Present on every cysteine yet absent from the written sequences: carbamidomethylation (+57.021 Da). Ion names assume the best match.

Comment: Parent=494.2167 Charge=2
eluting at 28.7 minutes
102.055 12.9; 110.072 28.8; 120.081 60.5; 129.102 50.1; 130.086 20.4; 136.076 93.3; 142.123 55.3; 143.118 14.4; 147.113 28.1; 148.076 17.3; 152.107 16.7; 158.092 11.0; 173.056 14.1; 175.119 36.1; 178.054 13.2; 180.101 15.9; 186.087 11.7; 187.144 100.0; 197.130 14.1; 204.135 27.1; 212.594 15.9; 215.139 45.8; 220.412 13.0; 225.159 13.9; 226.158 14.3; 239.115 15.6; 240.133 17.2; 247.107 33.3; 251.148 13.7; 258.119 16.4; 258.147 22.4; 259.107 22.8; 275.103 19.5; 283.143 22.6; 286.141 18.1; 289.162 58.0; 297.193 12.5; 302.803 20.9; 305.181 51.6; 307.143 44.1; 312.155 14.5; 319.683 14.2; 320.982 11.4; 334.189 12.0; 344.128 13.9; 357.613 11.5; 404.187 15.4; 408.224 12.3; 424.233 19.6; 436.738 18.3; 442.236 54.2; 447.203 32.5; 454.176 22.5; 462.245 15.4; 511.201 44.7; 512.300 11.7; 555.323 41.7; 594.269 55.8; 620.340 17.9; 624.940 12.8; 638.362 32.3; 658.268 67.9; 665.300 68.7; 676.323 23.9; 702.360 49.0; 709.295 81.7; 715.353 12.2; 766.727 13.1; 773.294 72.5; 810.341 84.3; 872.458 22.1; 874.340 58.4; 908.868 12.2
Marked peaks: 147.113 y1 +K, 307.143 y2 +C, 454.176 y3 +M[+15.9949], 511.201 y4 +G, 658.268 y5 +F, 773.294 y6 +D, 874.340 y7 +T, 215.139 b2 +IT, 129.102 y1-H2O, 130.086 y1-NH3, 447.203 y4-CH4SO, 594.269 y5-CH4SO, 709.295 y6-CH4SO, 810.341 y7-CH4SO, 197.130 b2-H2O, 312.155 b3-H2O, 187.144 a2, 120.081 immonium F
Proposed sequence: ITDFGM[+15.9949]CK
Probability: 99%
Other contenders: n/a
Modifications: oxidation on M6 | Chemical formula: C41H66N10O14S2 | Share of listed intensity explained: 41% | From protein: Protein kinase C gamma type (Prkcg, P63318) | Protein positions: 496-503 | Organism: Mus musculus | Residues whose order the peaks leave open: none

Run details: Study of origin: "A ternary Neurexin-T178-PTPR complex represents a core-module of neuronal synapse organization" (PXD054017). Organisms in this study: Mus musculus and Rattus norvegicus. The sample: genotype: T178B knockdown (shRNA); treatment: affinity purification with anti-PTPRS; method: Q Exactive HF-X, HCD top25. The peptides come from proteins digested with trypsin.